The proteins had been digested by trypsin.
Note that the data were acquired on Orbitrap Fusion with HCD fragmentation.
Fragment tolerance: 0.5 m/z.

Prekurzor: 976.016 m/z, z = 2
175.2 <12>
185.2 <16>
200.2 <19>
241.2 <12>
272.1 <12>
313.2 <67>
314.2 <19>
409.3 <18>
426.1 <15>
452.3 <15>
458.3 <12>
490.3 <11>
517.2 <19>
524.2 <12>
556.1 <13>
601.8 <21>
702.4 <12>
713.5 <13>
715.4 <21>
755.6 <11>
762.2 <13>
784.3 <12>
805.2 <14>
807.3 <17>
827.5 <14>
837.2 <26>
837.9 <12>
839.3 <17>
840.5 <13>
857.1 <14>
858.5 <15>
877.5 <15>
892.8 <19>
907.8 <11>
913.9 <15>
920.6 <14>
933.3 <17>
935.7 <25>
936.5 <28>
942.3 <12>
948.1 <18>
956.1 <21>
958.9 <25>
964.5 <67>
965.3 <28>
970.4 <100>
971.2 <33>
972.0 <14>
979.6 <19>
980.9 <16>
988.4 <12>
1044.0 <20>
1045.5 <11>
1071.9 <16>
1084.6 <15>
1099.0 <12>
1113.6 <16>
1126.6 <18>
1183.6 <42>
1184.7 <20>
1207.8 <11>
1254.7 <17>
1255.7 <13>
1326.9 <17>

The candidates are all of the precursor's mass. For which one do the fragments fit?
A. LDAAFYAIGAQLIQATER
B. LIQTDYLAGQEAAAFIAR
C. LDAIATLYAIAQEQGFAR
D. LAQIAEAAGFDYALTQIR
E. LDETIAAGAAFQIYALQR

The answer is D. How many b and y ions match? 2 for A, 2 for B, 2 for C, 9 for D and 2 for E.

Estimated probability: 0.99
Peaks accounted for: [(313.2, "b3"), (1183.6, "y10"), (1184.7, "y10 M+1"), (517.2, "y4"), (979.6, "y8"), (409.3, "b4-NH3"), (1126.6, "y9"), (1254.7, "y11"), (185.2, "b2"), (1255.7, "y11 M+1"), (175.2, "y1")]